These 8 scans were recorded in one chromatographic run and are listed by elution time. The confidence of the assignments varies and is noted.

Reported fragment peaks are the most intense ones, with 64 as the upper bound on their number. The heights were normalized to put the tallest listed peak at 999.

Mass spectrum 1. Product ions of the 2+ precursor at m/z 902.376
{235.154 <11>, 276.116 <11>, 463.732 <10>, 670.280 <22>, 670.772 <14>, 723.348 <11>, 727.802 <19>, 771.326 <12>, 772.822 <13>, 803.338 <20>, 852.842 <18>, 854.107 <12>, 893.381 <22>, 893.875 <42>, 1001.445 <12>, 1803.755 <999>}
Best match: unknown
Neutral mass: 1802.737 Da

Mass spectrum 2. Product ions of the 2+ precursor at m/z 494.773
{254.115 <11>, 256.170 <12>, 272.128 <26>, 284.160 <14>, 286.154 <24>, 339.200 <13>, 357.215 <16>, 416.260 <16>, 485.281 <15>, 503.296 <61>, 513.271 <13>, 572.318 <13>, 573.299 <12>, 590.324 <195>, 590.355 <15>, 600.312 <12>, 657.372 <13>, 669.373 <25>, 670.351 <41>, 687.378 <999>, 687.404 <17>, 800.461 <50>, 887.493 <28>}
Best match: TSIPSSLQR (99%)
Cleavages seen: 6 of 8
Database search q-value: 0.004
Neutral mass: 987.531 Da
Matched peaks:
ion	m/z
b3-H2O	284.160
y2-NH3	286.154
y3	416.260
y4-H2O	485.281
y4	503.296
y5-H2O	572.318
y5	590.324
y6-H2O	669.373
y6-NH3	670.351
y6	687.378
y7	800.461
y8	887.493

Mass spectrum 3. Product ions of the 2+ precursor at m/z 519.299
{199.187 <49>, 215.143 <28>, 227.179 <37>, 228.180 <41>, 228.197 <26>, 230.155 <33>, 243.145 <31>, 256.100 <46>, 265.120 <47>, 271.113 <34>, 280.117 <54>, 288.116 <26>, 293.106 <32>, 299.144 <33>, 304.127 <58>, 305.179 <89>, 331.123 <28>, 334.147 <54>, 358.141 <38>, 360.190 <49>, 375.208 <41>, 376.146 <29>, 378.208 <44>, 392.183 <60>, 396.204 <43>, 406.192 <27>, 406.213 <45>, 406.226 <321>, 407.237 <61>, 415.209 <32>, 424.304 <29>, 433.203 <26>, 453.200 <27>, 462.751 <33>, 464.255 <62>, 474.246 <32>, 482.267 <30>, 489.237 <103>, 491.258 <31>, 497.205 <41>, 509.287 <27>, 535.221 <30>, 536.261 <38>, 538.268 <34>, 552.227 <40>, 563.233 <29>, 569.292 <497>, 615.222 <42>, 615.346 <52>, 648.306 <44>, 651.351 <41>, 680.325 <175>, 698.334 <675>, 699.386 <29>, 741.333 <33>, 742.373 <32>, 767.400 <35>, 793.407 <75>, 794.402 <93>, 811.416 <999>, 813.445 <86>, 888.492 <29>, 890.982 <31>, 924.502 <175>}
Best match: LLLEYTGTK (95%)
Cleavages seen: 6 of 8
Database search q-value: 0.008
Neutral mass: 1036.583 Da
Matched peaks:
ion	m/z
b2	227.179
internal-YT	265.120
y3	305.179
y7²⁺	406.213
y4	406.226
y8²⁺	462.751
y5	569.292
y6-H2O	680.325
y6	698.334
y7-H2O	793.407
y7-NH3	794.402
y7	811.416
y8	924.502

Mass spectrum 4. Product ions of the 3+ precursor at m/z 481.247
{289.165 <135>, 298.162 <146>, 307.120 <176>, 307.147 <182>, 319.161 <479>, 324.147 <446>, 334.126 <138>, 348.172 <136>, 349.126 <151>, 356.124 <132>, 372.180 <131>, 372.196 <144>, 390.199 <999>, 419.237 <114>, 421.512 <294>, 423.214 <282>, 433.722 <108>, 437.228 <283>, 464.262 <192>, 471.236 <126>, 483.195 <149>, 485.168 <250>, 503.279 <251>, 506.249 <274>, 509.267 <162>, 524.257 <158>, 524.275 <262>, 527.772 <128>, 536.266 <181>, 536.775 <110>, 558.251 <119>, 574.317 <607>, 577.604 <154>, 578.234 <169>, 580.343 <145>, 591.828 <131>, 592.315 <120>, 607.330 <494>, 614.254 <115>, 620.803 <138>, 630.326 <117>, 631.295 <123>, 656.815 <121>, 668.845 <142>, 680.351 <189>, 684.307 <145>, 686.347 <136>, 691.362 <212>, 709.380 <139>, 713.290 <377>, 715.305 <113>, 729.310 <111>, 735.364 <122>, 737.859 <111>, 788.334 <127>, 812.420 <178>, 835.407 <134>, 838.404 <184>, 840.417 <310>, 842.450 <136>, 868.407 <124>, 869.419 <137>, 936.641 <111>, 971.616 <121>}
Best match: ALWHVTC(cam)AIADGK (90%)
Cleavages seen: 6 of 12
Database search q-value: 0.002
Neutral mass: 1440.719 Da
Matched peaks:
ion	m/z
y3	319.161
y4	390.199
internal-WHV	423.214
internal-LWH	437.228
y5	503.279
internal-WHVT	524.257
y10²⁺	536.266
y6	574.317
b5	607.330
y11-NH3²⁺	620.803
y8	835.407
a7	840.417
b7	868.407

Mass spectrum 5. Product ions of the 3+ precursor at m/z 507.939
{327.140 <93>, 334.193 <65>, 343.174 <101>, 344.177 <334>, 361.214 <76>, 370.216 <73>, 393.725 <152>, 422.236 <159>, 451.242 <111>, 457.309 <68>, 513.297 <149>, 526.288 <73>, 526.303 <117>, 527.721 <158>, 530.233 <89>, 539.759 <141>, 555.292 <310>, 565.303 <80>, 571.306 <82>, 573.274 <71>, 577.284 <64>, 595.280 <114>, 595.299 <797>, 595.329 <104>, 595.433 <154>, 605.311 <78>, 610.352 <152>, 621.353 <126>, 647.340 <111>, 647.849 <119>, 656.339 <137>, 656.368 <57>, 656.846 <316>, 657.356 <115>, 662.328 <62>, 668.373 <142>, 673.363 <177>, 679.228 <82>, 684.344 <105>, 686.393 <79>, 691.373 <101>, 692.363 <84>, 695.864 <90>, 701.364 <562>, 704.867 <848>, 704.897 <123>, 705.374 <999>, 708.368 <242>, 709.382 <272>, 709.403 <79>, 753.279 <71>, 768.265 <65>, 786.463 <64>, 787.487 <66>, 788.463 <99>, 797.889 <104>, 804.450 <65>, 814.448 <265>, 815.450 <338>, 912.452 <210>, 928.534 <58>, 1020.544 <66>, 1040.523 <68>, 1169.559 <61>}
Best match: unknown
Neutral mass: 1520.795 Da

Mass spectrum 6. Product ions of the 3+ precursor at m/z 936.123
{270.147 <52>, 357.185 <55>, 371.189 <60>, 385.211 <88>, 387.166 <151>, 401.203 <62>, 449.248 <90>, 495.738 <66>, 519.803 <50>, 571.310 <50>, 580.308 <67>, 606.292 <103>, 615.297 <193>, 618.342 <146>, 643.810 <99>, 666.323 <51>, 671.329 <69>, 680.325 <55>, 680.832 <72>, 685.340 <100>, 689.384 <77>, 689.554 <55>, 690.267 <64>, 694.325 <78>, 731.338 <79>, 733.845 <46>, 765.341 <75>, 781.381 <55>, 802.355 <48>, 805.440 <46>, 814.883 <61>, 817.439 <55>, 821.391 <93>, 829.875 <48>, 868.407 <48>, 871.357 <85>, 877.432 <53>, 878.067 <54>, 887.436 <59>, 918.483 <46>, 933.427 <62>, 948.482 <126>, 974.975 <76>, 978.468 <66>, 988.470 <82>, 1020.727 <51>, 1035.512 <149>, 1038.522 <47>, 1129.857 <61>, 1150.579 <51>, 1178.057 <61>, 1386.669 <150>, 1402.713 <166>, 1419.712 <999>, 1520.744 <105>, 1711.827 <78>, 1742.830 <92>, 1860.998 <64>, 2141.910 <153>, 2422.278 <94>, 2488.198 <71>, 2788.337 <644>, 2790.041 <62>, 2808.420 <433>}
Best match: no peptide assigned
Neutral mass: 2805.347 Da

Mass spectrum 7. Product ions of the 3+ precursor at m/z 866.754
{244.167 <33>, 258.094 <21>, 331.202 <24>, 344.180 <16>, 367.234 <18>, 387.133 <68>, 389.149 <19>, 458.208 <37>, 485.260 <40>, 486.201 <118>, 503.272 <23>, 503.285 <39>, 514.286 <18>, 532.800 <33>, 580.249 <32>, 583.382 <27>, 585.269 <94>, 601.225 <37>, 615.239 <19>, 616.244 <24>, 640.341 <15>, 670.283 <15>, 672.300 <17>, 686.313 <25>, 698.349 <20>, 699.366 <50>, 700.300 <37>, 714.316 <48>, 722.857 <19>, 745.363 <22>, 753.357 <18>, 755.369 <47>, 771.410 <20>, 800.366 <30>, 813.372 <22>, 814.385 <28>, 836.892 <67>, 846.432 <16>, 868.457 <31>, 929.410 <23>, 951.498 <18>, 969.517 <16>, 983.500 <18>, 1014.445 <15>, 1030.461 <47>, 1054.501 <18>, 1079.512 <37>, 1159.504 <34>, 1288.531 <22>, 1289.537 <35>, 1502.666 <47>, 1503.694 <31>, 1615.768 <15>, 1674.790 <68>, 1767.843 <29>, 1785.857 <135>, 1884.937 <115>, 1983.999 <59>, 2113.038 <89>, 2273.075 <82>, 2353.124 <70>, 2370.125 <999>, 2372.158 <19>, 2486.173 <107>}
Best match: none found
Neutral mass: 2597.240 Da

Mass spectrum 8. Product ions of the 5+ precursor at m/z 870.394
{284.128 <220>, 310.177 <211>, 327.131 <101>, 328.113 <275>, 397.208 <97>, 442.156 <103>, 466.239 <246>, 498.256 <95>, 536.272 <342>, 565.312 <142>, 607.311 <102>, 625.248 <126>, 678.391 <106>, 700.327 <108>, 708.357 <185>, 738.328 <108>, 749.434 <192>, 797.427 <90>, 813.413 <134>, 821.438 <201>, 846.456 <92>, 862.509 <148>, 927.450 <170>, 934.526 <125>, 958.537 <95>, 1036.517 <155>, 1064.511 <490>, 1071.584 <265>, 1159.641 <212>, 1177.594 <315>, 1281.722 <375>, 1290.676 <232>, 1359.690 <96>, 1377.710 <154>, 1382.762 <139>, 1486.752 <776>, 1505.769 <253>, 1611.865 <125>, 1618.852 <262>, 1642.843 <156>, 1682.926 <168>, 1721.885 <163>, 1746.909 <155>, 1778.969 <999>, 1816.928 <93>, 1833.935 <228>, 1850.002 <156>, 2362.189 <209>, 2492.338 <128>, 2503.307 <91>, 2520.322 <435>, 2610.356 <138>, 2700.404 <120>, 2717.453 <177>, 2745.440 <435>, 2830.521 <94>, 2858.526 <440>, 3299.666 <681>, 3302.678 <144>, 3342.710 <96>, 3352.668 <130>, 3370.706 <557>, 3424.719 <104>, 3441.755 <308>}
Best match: no peptide assigned
Neutral mass: 4346.934 Da

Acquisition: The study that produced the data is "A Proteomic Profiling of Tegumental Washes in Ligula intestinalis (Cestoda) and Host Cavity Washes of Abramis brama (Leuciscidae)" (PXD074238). Washes in PBS with protease inhibitors; SDS lysis, TCEP reduction, chloroacetamide alkylation, S-Trap trypsin digestion; nano-LC on Aurora C18 column, 70-min gradient; timsTOF Pro positive-mode DDA-PASEF. Sample details: extract: PBS wash with protease inhibitors. The proteins had been digested by trypsin. Data were collected on timsTOF Pro.